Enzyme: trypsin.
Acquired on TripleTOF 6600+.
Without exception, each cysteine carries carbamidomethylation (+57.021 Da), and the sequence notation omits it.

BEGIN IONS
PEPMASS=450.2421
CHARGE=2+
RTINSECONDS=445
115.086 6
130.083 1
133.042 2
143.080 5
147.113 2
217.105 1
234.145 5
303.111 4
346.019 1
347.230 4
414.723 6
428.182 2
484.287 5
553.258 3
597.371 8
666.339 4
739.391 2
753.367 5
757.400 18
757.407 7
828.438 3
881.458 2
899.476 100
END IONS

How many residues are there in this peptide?
It contains 8 residues.

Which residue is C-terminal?
Lysine, i.e. K.

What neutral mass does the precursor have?
Subtract 1.00728 from the m/z and multiply the result by 2: 898.470 Da.

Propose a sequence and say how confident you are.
{"AACLHLSK": 0.99}

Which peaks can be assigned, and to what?
115.086 a2, 133.042 imm C(cam), 143.080 b2, 147.113 y1, 234.145 y2, 303.111 b3, 347.230 y3, 414.723 y7++, 484.287 y4, 553.258 b5, 597.371 y5, 666.339 b6, 739.391 y6-H2O, 753.367 b7, 757.400 y6, 828.438 y7, 899.476 parent

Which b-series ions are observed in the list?
b2, b3, b5, b6 and b7.

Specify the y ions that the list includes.
y1, y2, y3, y4, y5, y6 and y7.